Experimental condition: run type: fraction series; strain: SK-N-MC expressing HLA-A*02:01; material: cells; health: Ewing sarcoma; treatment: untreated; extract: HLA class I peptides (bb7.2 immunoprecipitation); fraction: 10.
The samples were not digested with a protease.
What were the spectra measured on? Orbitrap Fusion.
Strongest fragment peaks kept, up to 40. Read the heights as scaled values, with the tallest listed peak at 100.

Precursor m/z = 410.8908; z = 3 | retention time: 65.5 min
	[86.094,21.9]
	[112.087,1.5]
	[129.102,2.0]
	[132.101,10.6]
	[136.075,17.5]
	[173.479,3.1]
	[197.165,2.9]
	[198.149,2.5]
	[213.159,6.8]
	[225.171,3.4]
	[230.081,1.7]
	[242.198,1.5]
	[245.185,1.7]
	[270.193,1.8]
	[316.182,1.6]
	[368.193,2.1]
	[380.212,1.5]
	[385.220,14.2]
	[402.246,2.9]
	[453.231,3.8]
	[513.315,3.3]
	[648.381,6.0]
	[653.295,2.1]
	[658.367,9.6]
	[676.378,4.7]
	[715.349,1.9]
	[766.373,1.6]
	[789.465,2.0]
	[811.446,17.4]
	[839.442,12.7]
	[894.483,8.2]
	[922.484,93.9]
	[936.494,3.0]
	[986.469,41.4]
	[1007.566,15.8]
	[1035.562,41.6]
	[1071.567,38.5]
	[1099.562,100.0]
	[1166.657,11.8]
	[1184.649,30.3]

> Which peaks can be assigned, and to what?
* 1099.562 = b8
* 922.484 = b7-CH4SO
* 1035.562 = b8-CH4SO
* 986.469 = b7
* 1071.567 = a8
* 136.075 = Y immonium
* 811.446 = a6
* 385.220 = b3
* 839.442 = b6
* 132.101 = y1
* 658.367 = b5-H2O
* 648.381 = a5
* 676.378 = b5
* 513.315 = b4
* 368.193 = b3-NH3
* 270.193 = b2
* 245.185 = y2
* 112.087 = R-NH3 immonium
* 242.198 = a2

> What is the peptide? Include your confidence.
RLDKYYM[+15.9949]LI
Probability: 0.99
Not ruled out: n/a

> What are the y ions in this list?
y1 and y2.

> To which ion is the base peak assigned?
It is b8 at m/z 1099.562: the first 8 residues (RLDKYYML), charge 1+.

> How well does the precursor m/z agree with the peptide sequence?
The theoretical value, m/z 410.8899, yields a relative error of +2.2 ppm.